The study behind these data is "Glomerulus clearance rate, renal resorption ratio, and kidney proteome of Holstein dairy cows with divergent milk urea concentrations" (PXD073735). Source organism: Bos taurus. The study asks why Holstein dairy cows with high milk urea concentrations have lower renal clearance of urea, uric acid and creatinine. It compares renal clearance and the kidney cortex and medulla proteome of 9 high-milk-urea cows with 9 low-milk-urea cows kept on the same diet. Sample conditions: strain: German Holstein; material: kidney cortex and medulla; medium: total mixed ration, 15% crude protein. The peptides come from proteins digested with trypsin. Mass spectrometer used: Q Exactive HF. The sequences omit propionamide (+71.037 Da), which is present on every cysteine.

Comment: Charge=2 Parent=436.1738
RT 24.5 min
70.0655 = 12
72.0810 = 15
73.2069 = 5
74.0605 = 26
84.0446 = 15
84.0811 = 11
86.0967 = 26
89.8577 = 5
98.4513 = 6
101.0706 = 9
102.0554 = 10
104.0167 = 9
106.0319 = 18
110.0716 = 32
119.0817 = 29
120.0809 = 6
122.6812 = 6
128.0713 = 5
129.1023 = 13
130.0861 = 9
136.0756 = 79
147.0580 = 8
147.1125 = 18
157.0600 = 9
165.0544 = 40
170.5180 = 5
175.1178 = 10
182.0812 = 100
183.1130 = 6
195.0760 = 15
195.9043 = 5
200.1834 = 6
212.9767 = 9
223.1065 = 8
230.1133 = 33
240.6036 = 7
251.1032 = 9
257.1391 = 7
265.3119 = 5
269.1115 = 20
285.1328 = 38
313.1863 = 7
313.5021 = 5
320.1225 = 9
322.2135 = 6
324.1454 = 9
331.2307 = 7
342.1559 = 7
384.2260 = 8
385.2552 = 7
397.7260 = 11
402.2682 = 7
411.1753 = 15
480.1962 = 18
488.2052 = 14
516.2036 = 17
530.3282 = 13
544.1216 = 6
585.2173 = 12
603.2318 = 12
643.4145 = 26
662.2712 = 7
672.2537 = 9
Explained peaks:
  110.0716 H immonium
  120.0809 F immonium
  136.0756 Y immonium
  182.0812 y1
  251.1032 y2-18
  257.1391 a2
  269.1115 y2
  285.1328 b2
  324.1454 b3-18
  342.1559 b3
  488.2052 a4
  516.2036 b4
  585.2173 b5-18
  603.2318 b5
  672.2537 b6-18
Assignment: HFGCSSY [0.95]
Mods: only the fixed ones; Explained intensity: 39%; Bonds covered: 5 of 6; Precursor neutral mass: 870.333 Da; Specificity: one end was not made by the enzyme